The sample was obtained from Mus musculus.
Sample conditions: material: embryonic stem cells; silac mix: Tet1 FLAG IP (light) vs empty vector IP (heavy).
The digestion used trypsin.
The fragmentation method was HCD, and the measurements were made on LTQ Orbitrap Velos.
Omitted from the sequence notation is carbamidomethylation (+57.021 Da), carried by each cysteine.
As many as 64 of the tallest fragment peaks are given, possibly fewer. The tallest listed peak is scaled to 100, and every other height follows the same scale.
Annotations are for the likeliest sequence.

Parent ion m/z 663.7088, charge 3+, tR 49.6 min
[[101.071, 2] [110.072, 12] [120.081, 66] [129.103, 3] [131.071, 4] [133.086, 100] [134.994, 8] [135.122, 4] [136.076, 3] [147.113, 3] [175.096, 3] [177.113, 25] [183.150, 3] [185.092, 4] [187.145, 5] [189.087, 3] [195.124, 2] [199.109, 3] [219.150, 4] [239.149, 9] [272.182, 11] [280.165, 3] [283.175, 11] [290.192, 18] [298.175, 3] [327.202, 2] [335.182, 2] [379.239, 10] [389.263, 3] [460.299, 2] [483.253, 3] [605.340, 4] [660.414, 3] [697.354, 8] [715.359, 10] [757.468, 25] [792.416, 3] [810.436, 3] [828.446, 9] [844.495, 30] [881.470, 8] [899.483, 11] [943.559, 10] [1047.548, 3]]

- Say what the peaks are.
  290.192 = y2 +HK(+6.02), 389.263 = y3 +V, 460.299 = y4 +A, 660.414 = y6 +SL, 757.468 = y7 +P, 379.239 = y7 2+, 844.495 = y8 +S, 943.559 = y9 +V, 199.109 = b2 +TP, 715.359 = b8, 828.446 = b9 +L, 899.483 = b10 +A, 135.122 = y1-H2O, 272.182 = y2-H2O, 697.354 = b8-H2O, 810.436 = b9-H2O, 881.470 = b10-H2O, 185.092 = internal SP, 189.087 = internal ST, 280.165 = internal PLS-H2O, 298.175 = internal PLS, 605.340 = internal PSLAVH, 110.072 = immonium H, 120.081 = immonium F

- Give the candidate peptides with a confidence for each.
  TPLSTGGTLAFVSPSLAVHK(+6.02)
Confidence: confident, 99%

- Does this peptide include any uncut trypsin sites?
  No missed sites.

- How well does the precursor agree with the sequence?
  Theoretical m/z = 663.7085, thus error = +0.4 ppm.